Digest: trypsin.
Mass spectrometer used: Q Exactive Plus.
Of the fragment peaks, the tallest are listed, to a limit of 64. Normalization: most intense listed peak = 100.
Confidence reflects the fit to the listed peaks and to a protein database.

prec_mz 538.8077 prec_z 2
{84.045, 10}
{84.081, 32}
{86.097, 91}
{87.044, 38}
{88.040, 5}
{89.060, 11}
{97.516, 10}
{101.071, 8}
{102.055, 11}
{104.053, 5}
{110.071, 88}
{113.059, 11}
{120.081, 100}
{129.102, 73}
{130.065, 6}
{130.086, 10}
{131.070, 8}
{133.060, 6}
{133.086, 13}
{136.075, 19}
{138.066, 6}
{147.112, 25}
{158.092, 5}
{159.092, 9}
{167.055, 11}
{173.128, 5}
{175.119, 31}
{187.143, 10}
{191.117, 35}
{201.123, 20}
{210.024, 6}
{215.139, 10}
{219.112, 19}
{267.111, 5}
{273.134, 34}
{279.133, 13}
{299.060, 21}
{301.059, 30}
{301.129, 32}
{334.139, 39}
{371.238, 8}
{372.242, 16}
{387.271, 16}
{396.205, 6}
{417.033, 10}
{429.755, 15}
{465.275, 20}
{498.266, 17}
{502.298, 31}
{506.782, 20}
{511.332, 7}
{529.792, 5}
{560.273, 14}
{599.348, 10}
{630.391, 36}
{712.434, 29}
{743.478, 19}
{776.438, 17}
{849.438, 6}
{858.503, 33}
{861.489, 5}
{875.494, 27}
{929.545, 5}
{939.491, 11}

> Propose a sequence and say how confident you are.
FADLKDVIR (prob. 99%)

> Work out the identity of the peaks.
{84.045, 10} ?
{84.081, 32} K-NH3 immonium
{86.097, 91} L/I immonium
{87.044, 38} ?
{88.040, 5} D immonium
{89.060, 11} ?
{97.516, 10} ?
{101.071, 8} ?
{102.055, 11} ?
{104.053, 5} ?
{110.071, 88} ?
{113.059, 11} ?
{120.081, 100} F immonium
{129.102, 73} ?
{130.065, 6} ?
{130.086, 10} ?
{131.070, 8} ?
{133.060, 6} ?
{133.086, 13} ?
{136.075, 19} ?
{138.066, 6} ?
{147.112, 25} ?
{158.092, 5} y1-NH3+
{159.092, 9} ?
{167.055, 11} ?
{173.128, 5} ?
{175.119, 31} y1+
{187.143, 10} ?
{191.117, 35} a2+
{201.123, 20} ?
{210.024, 6} ?
{215.139, 10} ?
{219.112, 19} b2+
{267.111, 5} ?
{273.134, 34} ?
{279.133, 13} ?
{299.060, 21} ?
{301.059, 30} ?
{301.129, 32} ?
{334.139, 39} b3+
{371.238, 8} ?
{372.242, 16} y6++
{387.271, 16} y3+
{396.205, 6} ?
{417.033, 10} ?
{429.755, 15} y7++
{465.275, 20} y8++
{498.266, 17} ?
{502.298, 31} y4+
{506.782, 20} ?
{511.332, 7} ?
{529.792, 5} ?
{560.273, 14} ?
{599.348, 10} ?
{630.391, 36} y5+
{712.434, 29} ?
{743.478, 19} y6+
{776.438, 17} ?
{849.438, 6} ?
{858.503, 33} y7+
{861.489, 5} ?
{875.494, 27} ?
{929.545, 5} y8+
{939.491, 11} ?